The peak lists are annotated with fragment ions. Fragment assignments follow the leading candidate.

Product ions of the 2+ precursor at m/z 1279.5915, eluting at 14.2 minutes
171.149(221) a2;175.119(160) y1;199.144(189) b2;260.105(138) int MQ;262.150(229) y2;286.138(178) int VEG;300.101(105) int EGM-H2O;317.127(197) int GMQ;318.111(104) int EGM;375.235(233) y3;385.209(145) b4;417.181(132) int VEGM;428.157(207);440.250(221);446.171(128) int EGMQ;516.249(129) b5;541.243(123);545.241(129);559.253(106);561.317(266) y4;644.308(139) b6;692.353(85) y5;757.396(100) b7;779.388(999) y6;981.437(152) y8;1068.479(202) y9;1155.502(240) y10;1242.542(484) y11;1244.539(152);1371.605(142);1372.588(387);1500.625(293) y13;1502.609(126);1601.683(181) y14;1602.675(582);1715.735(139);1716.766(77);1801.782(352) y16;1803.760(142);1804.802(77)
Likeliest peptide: VVEGMQLSLTEESSSSDSMWLSR
Confidence: 99%
Modified residues: none; Precursor error: +0.3 ppm; Matched intensity: 69%; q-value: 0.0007

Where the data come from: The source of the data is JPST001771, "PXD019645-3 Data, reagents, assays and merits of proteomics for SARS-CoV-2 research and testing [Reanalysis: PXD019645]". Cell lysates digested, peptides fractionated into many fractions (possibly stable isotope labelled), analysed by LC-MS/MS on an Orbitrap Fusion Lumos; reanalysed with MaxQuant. Sample details: material: cells. Enzyme used for proteolysis: trypsin. Instrument of acquisition: Orbitrap Fusion Lumos.